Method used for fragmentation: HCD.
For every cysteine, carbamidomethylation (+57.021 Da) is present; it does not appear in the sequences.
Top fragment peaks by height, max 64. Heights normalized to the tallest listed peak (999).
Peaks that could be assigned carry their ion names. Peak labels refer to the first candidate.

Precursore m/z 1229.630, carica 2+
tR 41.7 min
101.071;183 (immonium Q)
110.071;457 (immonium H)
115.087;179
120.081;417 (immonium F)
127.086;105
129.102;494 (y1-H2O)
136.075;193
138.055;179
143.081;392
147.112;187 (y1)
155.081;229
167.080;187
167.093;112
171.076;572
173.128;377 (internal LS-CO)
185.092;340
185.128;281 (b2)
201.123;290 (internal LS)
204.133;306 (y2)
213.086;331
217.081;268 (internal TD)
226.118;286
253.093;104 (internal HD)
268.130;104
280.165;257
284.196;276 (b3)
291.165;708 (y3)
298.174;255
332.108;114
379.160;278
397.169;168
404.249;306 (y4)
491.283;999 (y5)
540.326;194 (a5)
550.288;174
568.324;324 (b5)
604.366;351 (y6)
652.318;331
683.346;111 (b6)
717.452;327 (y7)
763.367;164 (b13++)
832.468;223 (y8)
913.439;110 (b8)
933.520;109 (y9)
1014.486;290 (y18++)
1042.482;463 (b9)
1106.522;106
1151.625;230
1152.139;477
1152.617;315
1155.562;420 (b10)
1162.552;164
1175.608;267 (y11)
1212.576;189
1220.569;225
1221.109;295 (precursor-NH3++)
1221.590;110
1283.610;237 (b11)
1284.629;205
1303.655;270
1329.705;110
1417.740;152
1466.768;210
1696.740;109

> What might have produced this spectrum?
1) LAVFHDETEIQNQTDLLSLSGK | 0.99

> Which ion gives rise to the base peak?
Ion: y5. m/z: 491.283. Corresponds to the last 5 residues (SLSGK), charge 1+.